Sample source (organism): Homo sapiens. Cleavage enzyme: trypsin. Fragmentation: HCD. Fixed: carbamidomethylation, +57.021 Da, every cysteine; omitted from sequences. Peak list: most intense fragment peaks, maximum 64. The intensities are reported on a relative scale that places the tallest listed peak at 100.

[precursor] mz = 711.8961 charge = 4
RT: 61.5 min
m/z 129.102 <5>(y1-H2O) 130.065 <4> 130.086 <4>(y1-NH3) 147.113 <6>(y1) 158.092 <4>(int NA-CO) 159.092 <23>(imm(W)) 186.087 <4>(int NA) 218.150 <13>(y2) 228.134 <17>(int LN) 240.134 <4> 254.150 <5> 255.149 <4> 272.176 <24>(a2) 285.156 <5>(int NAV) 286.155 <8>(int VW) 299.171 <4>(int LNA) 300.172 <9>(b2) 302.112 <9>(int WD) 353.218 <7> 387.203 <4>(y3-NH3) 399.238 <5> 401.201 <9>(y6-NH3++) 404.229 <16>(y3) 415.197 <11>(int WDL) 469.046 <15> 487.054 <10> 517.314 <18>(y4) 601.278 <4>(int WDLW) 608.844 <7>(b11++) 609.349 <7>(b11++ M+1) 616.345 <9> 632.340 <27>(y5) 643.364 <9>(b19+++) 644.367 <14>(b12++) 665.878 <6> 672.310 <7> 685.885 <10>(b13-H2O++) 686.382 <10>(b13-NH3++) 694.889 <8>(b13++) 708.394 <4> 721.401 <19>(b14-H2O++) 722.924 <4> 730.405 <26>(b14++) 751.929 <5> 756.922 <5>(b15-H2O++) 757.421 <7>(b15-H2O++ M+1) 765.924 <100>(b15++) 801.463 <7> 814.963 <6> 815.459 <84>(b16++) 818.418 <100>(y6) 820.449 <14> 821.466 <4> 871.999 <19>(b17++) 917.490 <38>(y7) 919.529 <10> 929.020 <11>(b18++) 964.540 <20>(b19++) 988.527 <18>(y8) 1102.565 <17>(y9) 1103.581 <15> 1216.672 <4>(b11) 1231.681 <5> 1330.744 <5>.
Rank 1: WIGPEKGVVHLATAAVLNAVWDLWAK, probability 0.99
Mods: none
Explained intensity: 83%
Protein match: Mitochondrial enolase superfamily member 1 (ENOSF1, Q7L5Y1)
Protein positions: 103-128
Taxon: Homo sapiens
Measured neutral mass: 2843.555 Da
Order not fixed by the main ion series: W1-I2, G3-L11